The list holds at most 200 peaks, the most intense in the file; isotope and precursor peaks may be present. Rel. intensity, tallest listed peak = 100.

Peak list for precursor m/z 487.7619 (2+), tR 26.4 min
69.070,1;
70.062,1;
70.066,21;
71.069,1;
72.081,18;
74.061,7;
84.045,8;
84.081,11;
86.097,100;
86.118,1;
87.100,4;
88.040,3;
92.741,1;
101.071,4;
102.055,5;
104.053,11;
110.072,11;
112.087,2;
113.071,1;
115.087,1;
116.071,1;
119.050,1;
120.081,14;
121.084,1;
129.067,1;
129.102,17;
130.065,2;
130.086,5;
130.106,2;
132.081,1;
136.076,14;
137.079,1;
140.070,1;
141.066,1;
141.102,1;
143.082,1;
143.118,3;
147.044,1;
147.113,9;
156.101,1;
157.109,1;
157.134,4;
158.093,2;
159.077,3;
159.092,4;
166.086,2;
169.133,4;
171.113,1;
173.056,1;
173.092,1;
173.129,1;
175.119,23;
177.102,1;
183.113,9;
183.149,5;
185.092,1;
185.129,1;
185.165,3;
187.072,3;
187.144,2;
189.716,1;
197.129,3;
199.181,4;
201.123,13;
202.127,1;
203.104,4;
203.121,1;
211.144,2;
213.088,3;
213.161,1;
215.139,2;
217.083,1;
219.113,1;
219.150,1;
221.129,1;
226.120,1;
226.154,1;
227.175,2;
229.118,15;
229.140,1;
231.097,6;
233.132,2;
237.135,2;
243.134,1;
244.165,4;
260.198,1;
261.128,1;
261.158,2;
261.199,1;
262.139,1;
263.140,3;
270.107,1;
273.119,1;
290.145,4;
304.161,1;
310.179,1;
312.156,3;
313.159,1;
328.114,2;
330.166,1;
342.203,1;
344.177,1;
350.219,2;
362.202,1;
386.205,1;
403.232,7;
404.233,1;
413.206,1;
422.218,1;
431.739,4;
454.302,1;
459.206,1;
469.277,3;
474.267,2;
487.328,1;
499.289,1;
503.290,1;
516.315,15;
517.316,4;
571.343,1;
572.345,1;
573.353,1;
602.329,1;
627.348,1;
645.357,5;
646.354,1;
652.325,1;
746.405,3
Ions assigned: y_1 +R 175.119, y_2 +D 290.145, y_3 +L 403.232, y_4 +L 516.315, y_5 +E 645.357, y_6 +T 746.405, b_2 +LD 229.118, b_3 +T 330.166, b_4 +E 459.206, y_1-H2O 157.109, y_1-NH3 158.093, y_2-NH3 273.119, y_3-NH3 386.205, y_4-NH3 499.289, y_5-H2O 627.348, y_7-H2O^2+ 422.218, b_3-H2O 312.156, a_2 201.123, int. LL-CO 199.181, int. TE-CO 203.104, int. TE-H2O 213.088, int. EL-CO 215.139, int. DT 217.083, int. LL 227.175, int. TE 231.097, int. EL 243.134, int. LLD 342.203, immonium T 74.061, immonium E-H2O 84.045, immonium L/I 86.097, immonium D 88.040, immonium E 102.055, immonium R-NH3 112.087, immonium L/I M+1 87.100, a_2 M+1 202.127, b_3-H2O M+1 313.159, y_3 M+1 404.233, y_4 M+1 517.316, y_5 M+1 646.354
Putative peptide: LDTELLDR - 0.99
PTMs: none; Formula: C41H71N11O16; Calculated mass: 973.5080 Da; Share of listed intensity explained: 50%; Backbone bonds with an ion: 6 of 7; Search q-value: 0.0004; Measured neutral mass: 973.509 Da

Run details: Enzymatic digestion was performed using trypsin. The instrument used was Q Exactive.